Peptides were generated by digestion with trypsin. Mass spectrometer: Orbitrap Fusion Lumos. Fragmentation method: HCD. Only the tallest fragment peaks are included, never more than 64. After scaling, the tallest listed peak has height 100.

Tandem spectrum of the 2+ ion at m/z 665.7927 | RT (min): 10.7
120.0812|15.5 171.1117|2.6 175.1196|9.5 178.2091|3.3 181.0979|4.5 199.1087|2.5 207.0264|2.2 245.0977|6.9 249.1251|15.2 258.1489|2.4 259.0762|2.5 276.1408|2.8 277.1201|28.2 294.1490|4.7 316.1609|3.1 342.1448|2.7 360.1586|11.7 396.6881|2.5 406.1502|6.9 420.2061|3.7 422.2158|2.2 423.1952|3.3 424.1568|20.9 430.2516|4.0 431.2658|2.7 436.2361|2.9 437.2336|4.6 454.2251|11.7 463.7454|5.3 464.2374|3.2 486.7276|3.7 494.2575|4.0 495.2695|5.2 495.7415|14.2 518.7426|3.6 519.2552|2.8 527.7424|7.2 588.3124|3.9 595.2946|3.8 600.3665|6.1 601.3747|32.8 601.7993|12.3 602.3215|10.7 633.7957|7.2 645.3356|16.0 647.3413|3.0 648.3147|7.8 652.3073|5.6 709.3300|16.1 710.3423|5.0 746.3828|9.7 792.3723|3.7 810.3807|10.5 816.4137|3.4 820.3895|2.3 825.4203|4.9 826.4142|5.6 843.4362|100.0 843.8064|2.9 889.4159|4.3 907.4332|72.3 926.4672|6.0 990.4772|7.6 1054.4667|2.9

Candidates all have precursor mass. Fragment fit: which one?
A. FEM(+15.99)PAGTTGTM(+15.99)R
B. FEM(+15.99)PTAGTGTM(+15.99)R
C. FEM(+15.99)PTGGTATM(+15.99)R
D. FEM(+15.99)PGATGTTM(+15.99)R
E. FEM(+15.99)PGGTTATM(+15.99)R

Which one? C, FEM(+15.99)PTGGTATM(+15.99)R. Count the b and y ions that match: 9 for A, 10 for B, 12 for C, 9 for D and 10 for E.

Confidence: 99%
Ion assignments:
F immonium	120.0812
y1	175.1196
a2	249.1251
b2	277.1201
b3-CH4SO	360.1586
y8-H2O(2+)	396.6881
b3-H2O	406.1502
y3	423.1952
b3	424.1568
y9(2+)	454.2251
y10-CH4SO(2+)	495.7415
y10(2+)	527.7424
y6-CH4SO	588.3124
y5	595.2946
precursor-CH4SO(2+)	633.7957
y7-CH4SO	645.3356
y6	652.3073
y7	709.3300
y8-CH4SO	746.3828
y8-H2O	792.3723
y8	810.3807
y9-CH4SO	843.4362
y9-H2O	889.4159
y9	907.4332
y10-CH4SO	990.4772
y10	1054.4667